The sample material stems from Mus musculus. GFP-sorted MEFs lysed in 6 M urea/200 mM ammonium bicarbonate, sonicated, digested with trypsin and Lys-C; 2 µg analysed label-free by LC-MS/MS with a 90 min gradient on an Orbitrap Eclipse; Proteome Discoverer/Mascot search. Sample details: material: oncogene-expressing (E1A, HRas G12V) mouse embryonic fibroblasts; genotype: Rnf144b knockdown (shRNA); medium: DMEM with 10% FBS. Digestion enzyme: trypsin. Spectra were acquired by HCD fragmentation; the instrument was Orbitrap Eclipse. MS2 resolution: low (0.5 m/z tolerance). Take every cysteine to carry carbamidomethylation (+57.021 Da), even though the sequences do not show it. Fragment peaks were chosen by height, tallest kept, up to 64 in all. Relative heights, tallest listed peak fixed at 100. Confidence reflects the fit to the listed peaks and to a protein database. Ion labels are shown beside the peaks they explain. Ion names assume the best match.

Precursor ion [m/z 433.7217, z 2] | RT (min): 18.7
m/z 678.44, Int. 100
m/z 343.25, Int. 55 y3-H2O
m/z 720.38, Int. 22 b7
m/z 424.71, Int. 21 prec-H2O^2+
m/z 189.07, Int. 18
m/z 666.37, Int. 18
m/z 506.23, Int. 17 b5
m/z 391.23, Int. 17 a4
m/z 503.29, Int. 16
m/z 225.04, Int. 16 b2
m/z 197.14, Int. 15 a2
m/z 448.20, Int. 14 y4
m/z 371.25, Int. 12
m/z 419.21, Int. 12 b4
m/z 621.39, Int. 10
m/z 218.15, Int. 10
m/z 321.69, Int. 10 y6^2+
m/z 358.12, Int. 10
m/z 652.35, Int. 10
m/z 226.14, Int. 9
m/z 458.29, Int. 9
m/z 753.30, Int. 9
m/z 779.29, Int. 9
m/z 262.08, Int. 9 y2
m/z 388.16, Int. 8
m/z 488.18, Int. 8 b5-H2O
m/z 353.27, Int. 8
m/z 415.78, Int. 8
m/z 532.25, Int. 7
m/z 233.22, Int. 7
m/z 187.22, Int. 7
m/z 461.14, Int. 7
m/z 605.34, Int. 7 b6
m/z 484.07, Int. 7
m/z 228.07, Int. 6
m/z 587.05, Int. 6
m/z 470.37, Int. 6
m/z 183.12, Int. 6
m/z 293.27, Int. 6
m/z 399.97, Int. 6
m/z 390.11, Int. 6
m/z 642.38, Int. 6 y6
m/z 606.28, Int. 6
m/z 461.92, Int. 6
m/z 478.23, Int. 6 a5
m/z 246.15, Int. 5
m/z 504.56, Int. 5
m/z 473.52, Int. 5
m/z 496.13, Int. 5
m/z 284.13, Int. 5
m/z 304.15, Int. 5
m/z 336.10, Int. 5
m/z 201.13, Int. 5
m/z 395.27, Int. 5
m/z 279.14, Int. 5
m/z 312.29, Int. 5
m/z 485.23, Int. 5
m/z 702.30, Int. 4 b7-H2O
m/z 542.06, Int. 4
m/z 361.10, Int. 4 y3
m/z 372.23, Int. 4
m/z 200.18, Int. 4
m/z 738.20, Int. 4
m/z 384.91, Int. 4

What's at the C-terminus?
The residue is lysine (K).

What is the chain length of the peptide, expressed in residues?
The peptide has 8 residues.

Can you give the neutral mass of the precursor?
865.429 Da; that is (m/z − 1.00728) times 2.

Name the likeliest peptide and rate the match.
[-17.0265]-QLGHSVDK, 0.98